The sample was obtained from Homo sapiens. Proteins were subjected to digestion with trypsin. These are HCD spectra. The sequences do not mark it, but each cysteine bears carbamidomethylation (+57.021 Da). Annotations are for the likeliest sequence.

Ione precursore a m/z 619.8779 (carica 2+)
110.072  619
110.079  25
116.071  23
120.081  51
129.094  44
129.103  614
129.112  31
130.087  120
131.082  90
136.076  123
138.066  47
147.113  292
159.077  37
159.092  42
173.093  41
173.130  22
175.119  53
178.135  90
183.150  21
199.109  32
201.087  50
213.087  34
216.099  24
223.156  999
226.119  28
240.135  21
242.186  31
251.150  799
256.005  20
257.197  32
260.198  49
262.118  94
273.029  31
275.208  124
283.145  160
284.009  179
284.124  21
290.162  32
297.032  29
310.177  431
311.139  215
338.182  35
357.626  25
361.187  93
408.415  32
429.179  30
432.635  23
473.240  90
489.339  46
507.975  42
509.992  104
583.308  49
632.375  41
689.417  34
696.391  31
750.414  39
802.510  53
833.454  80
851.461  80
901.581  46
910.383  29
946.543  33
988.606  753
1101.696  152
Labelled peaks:
ion	m/z
y1	147.11
y2	275.21
y4	489.34
y6	689.42
y7	802.51
y8	901.58
y9	988.61
y10	1101.70
b2	251.15
b3	338.18
b7	750.41
b8	851.46
y1-H2O	129.10
y1-NH3	130.09
y2-H2O	257.20
b8-H2O	833.45
b9-H2O	946.54
a2	223.16
internal-AE-CO	173.09
internal-AE	201.09
internal-IK	242.19
immonium H	110.07
Peptide matches:
* HISVLAETIKK [0.99]
Modifications: none; Chemical formula: C56H99N15O16; Theoretical neutral mass: 1237.7394 Da; Explained intensity: 65%; Bonds covered: 9 of 10; Protein: CLIP-associating protein 1 (CLASP1, Q7Z460); Position in protein: 483-493; Taxon: Homo sapiens; Observed mass: 1237.741 Da